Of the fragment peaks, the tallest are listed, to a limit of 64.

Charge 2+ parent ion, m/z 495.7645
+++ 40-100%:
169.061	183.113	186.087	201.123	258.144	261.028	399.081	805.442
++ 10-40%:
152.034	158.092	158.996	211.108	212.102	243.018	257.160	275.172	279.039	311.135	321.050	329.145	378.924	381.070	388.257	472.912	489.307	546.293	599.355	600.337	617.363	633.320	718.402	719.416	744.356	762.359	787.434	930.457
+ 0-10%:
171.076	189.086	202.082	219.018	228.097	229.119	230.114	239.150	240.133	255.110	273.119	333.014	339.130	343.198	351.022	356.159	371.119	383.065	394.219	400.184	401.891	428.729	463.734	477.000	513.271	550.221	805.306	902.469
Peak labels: 158.092 a2, 169.061 b2-NH3, 186.087 b2, 255.110 b3-H2O, 257.160 y2-H2O, 258.144 y2-NH3, 273.119 b3, 275.172 y2, 343.198 internal QTL, 356.159 b4-H2O, 388.257 y3, 394.219 y7-H2O(2+), 489.307 y4, 599.355 y5-H2O, 600.337 y5-NH3, 617.363 y5, 718.402 y6, 787.434 y7-H2O, 805.442 y7
Matches:
- ANSTQTLQK	almost certain, 99%
Modified residues: none
Mass error: +0.3 ppm
Explained intensity: 41%
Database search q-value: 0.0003

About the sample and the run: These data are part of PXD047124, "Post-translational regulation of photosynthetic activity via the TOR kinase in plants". The sample comes from Nicotiana benthamiana. Experimental condition: material: leaf; treatment: biotin labelling; time: 2 h; extract: streptavidin enrichment of biotinylated proteins. Digest: trypsin. Tandem mass spectra were obtained on Q Exactive by means of HCD fragmentation.